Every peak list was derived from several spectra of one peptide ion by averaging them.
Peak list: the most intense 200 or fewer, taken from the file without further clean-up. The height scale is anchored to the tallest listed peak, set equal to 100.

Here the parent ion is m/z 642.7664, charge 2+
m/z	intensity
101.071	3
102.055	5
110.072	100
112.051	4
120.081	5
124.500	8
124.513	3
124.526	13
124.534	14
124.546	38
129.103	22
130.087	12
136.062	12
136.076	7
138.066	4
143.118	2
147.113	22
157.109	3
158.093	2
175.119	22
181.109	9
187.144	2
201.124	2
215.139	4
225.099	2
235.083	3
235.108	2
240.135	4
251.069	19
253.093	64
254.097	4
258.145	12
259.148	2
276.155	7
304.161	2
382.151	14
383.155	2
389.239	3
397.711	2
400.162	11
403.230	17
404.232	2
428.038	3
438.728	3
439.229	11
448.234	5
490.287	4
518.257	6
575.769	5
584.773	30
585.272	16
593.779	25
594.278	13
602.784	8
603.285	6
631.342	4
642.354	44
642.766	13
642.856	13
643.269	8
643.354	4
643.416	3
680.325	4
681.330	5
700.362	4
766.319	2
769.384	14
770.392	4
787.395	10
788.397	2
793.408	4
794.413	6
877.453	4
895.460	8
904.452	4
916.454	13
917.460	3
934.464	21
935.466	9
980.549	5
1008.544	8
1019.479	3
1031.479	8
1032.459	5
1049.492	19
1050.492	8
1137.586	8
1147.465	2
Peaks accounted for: 175.119 = y1; 304.161 = y2; 403.230 = y3; 518.257 = y4; 631.342 = y5; 1147.465 = y9; 253.093 = b2; 400.162 = b3; 157.109 = y1-H2O; 158.093 = y1-NH3; 700.362 = y6-H3PO4; 787.395 = y7-H3PO4; 934.464 = y8-H3PO4; 1049.492 = y9-H3PO4; 235.083 = b2-H2O; 382.151 = b3-H2O; 225.099 = a2; 593.779 = precursor-H3PO4^2+; 642.766 = precursor^2+; 235.108 = int. FS; 102.055 = immonium E; 110.072 = immonium H; 120.081 = immonium F; 254.097 = b2 isotope; 383.155 = b3-H2O isotope; 404.232 = y3 isotope; 594.278 = precursor-H3PO4^2+ isotope; 643.269 = precursor^2+ isotope; 788.397 = y7-H3PO4 isotope; 935.466 = y8-H3PO4 isotope; 1050.492 = y9-H3PO4 isotope
Assignment: HDFSS(ph)IDVER
Confidence: 0.65
Other candidates: HDFS(ph)SIDVER [0.30]
The site of the modification is ambiguous.
From protein: tRNA sulfurtransferase (thiI, P77718) | Residues: 117-126 | Species: Escherichia coli

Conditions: Species sampled: Escherichia coli. Precursor fragmentation: HCD.